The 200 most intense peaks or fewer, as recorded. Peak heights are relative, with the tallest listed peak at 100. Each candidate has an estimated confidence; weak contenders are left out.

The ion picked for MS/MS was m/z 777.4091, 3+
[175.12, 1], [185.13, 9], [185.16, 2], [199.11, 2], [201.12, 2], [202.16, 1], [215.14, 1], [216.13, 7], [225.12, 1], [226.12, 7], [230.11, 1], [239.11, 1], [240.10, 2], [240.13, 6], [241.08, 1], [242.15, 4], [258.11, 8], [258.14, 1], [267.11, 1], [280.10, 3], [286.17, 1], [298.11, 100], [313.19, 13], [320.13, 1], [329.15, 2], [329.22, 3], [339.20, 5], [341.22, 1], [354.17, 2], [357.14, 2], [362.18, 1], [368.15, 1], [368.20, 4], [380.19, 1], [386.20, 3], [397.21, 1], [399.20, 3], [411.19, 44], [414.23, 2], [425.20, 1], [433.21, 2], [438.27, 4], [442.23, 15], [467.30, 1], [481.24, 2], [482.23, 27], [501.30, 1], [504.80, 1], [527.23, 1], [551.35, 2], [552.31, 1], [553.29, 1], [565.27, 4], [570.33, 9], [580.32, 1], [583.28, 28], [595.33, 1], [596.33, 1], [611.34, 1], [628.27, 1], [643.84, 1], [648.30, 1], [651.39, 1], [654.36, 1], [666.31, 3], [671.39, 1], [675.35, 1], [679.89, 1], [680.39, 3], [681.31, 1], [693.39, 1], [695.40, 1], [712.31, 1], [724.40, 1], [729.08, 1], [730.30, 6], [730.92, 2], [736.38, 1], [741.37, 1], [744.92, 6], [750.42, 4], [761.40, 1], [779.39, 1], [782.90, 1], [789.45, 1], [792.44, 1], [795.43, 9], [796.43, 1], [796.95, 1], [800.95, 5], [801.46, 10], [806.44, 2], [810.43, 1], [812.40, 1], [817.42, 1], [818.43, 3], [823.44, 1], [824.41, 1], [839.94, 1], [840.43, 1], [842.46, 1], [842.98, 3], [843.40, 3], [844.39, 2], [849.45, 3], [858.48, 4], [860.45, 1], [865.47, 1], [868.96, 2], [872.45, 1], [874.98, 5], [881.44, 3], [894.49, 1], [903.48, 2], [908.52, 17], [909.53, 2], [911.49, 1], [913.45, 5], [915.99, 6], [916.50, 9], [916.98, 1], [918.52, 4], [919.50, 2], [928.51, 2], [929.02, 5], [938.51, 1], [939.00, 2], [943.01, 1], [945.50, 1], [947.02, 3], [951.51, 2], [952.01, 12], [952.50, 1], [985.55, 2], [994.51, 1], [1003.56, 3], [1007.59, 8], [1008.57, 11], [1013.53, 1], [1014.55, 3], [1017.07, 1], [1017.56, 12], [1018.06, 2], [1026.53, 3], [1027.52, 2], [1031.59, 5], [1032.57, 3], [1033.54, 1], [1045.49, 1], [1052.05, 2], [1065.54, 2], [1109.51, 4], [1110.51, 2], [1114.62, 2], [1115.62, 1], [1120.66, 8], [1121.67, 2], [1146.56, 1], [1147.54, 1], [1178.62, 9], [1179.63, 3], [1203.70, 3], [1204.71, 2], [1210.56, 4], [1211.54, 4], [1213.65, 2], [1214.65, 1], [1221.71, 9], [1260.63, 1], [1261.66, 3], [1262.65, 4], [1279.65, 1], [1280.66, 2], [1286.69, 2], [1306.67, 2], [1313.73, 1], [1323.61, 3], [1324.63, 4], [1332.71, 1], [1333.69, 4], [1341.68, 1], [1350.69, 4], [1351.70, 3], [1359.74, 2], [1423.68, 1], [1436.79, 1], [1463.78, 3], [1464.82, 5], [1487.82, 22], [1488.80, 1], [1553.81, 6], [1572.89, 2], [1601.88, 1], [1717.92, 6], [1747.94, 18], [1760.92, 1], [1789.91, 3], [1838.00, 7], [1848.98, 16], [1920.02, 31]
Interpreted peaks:
  185.13 b2
  215.14 IT internal
  226.12 PQ internal
  230.11 QE-CO internal
  239.11 TH internal
  240.10 QE-H2O internal
  240.13 EK-H2O internal
  242.15 QI internal
  258.11 QE internal
  258.14 EK internal
  267.11 HE internal
  280.10 y2-H2O
  286.17 TAL internal
  298.11 y2
  313.19 b3
  320.13 M(+15.99)TA internal
  329.15 AQE internal
  339.20 PQI internal
  341.22 QIV internal
  357.14 y6-NH3²⁺
  362.18 HEL-H2O internal
  380.19 HEL internal
  386.20 QEK internal
  411.19 y3
  414.23 a4
  425.20 b4-NH3
  433.21 LM(+15.99)TA internal
  438.27 PQIV internal
  442.23 b4
  467.30 KPQI internal
  481.24 ITHE internal
  482.23 y4
  527.23 HELM(+15.99) internal
  551.35 PQIVI internal
  552.31 b5-H2O
  553.29 b5-NH3
  565.27 y5-H2O
  570.33 b5
  583.28 y5
  666.31 y6-CH4SO
  671.39 b12-NH3²⁺
  679.89 b12²⁺
  712.31 y6-H2O
  730.30 y6
  792.44 b14-NH3²⁺
  795.43 b7
  796.43 b7 isotope
  800.95 b14²⁺
  843.40 y7
  865.47 b15-H2O²⁺
  872.45 y15-NH3²⁺
  908.52 b8
  909.53 b8 isotope
  915.99 b16-H2O²⁺
  916.50 b16-NH3²⁺
  951.51 b17-H2O²⁺
  952.01 b17-NH3²⁺
  1007.59 b9
  1017.07 b18²⁺
  1045.49 y9-CH4SO
  1109.51 y9
  1110.51 y9 isotope
  1120.66 b10
  1121.67 b10 isotope
  1203.70 b11-H2O
  1204.71 b11-H2O isotope
  1210.56 y10
  1221.71 b11
  1323.61 y11
  1324.63 y11 isotope
  1487.82 b13
  1747.94 b15
  1760.92 y15
  1848.98 b16
  1920.02 b17
Sequences that fit:
1. LAQEKPQIVITHELM(+15.99)TALC(+47.98)K (confidence 70%)
Neutral mass: 2329.205 Da

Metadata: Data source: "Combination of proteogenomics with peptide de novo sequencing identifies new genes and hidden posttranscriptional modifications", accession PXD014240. The sample was obtained from Sordaria macrospora. Proteolysis was carried out with trypsin.